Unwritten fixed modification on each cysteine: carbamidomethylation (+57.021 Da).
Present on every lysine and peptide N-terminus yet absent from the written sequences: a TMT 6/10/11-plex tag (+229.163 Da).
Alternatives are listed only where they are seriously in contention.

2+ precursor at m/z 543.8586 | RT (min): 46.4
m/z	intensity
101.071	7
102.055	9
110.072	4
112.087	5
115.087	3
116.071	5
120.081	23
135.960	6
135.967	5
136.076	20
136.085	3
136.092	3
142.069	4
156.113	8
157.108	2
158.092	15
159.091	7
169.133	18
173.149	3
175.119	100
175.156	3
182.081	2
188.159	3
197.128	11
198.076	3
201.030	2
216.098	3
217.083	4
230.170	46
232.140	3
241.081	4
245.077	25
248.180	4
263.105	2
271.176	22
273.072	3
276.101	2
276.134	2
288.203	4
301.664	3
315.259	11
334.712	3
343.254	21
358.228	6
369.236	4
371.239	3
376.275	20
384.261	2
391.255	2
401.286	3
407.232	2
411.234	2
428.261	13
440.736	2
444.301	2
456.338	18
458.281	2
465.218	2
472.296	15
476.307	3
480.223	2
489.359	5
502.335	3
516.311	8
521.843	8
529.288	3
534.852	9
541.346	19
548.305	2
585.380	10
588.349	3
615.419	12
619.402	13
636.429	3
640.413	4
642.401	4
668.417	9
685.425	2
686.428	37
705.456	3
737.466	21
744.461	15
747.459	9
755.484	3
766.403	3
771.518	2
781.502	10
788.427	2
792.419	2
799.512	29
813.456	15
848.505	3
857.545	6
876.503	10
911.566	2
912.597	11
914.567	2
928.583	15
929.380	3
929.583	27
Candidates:
* IELTILR (prob. 0.99)
Mods: only the fixed ones
Monoisotopic mass: 1085.7011 Da
Error: +1.4 ppm
Matched intensity: 46%
Measured neutral mass: 1085.703 Da
Peak labels: {"y1": 175.119, "whole tag": 230.170, "b4": 686.428, "b5": 799.512, "y2-17": 271.176, "b1": 343.254, "b2": 472.296, "y1-17": 158.092, "y6": 744.461, "y5": 615.419, "b6": 912.597, "a1": 315.259, "b3": 585.380, "b5-18": 781.502, "b4-18": 668.417, "imm(E)": 102.055, "prec-18^2": 534.852, "imm(R-17)": 112.087, "y2": 288.203, "y4": 502.335, "y3": 401.286, "a5": 771.518, "a2": 444.301, "y1-18": 157.108, "y3-17": 384.261}

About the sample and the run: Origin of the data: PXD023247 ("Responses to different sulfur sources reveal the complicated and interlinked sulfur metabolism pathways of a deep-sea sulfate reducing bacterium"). The sample is from Oceanidesulfovibrio marinus. The sample: run type: fraction series; strain: CS1; material: cells. Digest: trypsin. Instrument: Q Exactive Plus, HCD.